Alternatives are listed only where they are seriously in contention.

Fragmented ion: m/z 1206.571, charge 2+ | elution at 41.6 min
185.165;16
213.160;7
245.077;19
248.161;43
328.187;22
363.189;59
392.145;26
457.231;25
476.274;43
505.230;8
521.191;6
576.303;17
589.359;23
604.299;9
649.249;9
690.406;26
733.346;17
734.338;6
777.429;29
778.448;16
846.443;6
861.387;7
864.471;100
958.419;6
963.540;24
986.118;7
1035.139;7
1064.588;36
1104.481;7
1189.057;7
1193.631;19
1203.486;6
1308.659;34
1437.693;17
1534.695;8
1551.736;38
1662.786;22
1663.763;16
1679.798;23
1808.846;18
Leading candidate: VLDEFEQNEDETVSSTLLDTK
How sure: 0.99
Other candidates: none close
Mods: none
Calculated monoisotopic mass: 2411.1228 Da
Matched intensity: 85%
Protein: Zinc finger FYVE domain-containing protein 9 (ZFYVE9, O95405)
Position in protein: 15-35
Organism: Homo sapiens
Precursor neutral mass: 2411.127 Da
Peak identities: a2+ at 185.165, b2+ at 213.160, internal-DE at 245.077, y2+ at 248.161, b3+ at 328.187, y3+ at 363.189, internal-DEF at 392.145, b4+ at 457.231, y4+ at 476.274, internal-LDEF at 505.230, internal-DEFE at 521.191, a5+ at 576.303, y5+ at 589.359, b5+ at 604.299, y6+ at 690.406, b6+ at 733.346, y8+ at 864.471, b8-NH3+ at 958.419, y9+ at 963.540, y10+ at 1064.588, b9+ at 1104.481, y11+ at 1193.631, y12+ at 1308.659, y13+ at 1437.693, y14+ at 1551.736, y15-NH3+ at 1662.786, y15+ at 1679.798, y16+ at 1808.846

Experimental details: The sample is from Homo sapiens. enzyme=trypsin. Fragmentation was carried out by HCD.